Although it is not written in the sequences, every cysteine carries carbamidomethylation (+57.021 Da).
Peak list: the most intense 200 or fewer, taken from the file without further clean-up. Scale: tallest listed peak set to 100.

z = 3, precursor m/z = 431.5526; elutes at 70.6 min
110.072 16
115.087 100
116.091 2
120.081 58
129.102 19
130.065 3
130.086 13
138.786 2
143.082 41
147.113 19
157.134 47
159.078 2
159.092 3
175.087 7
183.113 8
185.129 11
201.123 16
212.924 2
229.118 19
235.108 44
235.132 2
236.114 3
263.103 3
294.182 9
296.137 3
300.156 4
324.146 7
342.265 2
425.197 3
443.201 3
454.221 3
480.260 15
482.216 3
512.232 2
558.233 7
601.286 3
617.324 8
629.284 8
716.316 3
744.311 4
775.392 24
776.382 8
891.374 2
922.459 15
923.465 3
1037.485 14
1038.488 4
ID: AAIDFGTHWFK
Assignment confidence: secure
Modifications: none | Precursor mass error: +0.8 ppm | Matched intensity: 89% | Bond coverage: 8 of 10 | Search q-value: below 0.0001 | Precursor neutral mass: 1291.636 Da | Order not shown by the fragments: G6-T7
Explained peaks: y1 = 147.113 | y2 = 294.182 | y3 = 480.260 | y4 = 617.324 | y6 = 775.392 | y7 = 922.459 | y8 = 1037.485 | b2 = 143.082 | y1-H2O = 129.102 | y1-NH3 = 130.086 | a2 = 115.087 | int. AI-CO = 157.134 | int. GT = 159.078 | int. AI = 185.129 | int. ID-CO = 201.123 | int. ID = 229.118 | int. DF-CO = 235.108 | int. DF = 263.103 | int. GTH = 296.137 | int. AID = 300.156 | int. HW = 324.146 | int. THW = 425.197 | int. FGTH = 443.201 | int. GTHW = 482.216 | immonium H = 110.072 | immonium F = 120.081 | immonium W = 159.092 | a2 13C = 116.091 | int. DF-CO 13C = 236.114 | y7 13C = 923.465 | y8 13C = 1038.488

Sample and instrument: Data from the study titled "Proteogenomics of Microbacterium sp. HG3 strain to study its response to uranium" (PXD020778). Organism(s): Microbacterium sp. Recorded for this sample: strain: HG3. The enzyme used for digestion was trypsin. Spectra were acquired on Q Exactive HF.